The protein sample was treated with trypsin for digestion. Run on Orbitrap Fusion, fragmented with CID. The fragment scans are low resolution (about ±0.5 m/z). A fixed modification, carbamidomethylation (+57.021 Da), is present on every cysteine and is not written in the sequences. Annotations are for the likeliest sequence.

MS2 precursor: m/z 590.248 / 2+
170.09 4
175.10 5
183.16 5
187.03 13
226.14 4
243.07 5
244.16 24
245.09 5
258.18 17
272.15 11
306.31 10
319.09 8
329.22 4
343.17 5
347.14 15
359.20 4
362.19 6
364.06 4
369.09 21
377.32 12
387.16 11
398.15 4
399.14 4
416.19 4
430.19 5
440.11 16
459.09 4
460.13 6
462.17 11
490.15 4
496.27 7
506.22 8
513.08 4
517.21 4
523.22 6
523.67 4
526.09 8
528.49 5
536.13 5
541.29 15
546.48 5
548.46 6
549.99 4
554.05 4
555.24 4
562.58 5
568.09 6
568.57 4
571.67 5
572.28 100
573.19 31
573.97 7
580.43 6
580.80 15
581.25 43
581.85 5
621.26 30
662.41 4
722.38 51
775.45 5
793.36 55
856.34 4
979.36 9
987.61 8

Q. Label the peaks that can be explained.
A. y1 +R = 175.10 | y2 +M = 306.31 | y3 +A = 377.32 | y4 +E = 506.22 | y5 +D = 621.26 | y6 +T = 722.38 | y7 +A = 793.36 | y8^2 +E = 462.17 | y9 +G = 979.36 | b3 +EAG = 258.18 | b4 +E = 387.16 | b2-H2O = 183.16 | b4-H2O = 369.09 | b5-H2O = 440.11 | b6-H2O = 541.29 | b9-H2O = 856.34 | p-H2O^2 = 581.25

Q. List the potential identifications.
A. EAGEATDEAMR
Confidence in the match: firm
Close rivals: n/a

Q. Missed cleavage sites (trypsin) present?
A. No missed sites.

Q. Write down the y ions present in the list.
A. y1, y2, y3, y4, y5, y6, y7, y8 and y9.